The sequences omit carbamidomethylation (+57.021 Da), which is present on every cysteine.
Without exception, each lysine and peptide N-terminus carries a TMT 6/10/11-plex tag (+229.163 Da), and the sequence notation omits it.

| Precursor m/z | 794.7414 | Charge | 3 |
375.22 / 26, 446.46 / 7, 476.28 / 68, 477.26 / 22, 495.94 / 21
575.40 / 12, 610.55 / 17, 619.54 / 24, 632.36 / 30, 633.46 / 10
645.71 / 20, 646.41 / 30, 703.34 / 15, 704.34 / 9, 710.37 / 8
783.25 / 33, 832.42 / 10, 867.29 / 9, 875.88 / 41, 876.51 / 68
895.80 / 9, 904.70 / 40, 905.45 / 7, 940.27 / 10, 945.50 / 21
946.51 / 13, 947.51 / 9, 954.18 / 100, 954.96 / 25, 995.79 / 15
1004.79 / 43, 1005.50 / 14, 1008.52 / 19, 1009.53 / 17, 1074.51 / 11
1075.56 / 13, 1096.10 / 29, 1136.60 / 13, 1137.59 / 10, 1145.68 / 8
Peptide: GSPSSYTVQTAQDQAGVTSIR
Confidence: 0.99
Close rivals: none close
PTMs: only the fixed ones | Formula: C97[13C]4H165N28[15N]O37 | Explained intensity: 55% | Cleavages seen: 11 of 20 | Protein match: Unconventional myosin-XIX (MYO19, Q96H55) | Protein positions: 895-915 | Protein's organism: Homo sapiens | Residues whose order the peaks leave open: G1-S2, P3-V8, D13-Q14, S19-R21
Peak annotations: 375.22 [y3]; 476.28 [y4]; 477.26 [y4 isotope]; 575.40 [y5]; 610.55 [b10-18^2+]; 619.54 [b10^2+]; 632.36 [y6]; 633.46 [y6 isotope]; 703.34 [y7]; 875.88 [b15^2+]; 904.70 [b16^2+]; 946.51 [y9]; 947.51 [y9 isotope]; 954.18 [b17^2+]; 1005.50 [y19^2+]; 1008.52 [b8]; 1074.51 [y10]; 1136.60 [b9]; 1137.59 [b9 isotope]; 1145.68 [y11]

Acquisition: Biological source: Homo sapiens. Chemoproteomic target identification for a tau-aggregate clearing compound: SH-SY5Y cells were treated with photoaffinity/alkyne probe compounds with or without excess competitor compound, and probe-labelled proteins were enriched and quantified by TMT multiplexing. The study aims to find the protein targets (e.g. ER thioredoxin-domain proteins) that mediate tau aggregate clearance. Sample details: strain: SH-SY5Y; material: cell lysate; extract: streptavidin enrichment of probe-labelled proteins. The peptides come from proteins digested with trypsin. Spectra were recorded on Orbitrap Fusion Lumos using CID fragmentation. MS2 resolution: low (0.5 m/z tolerance).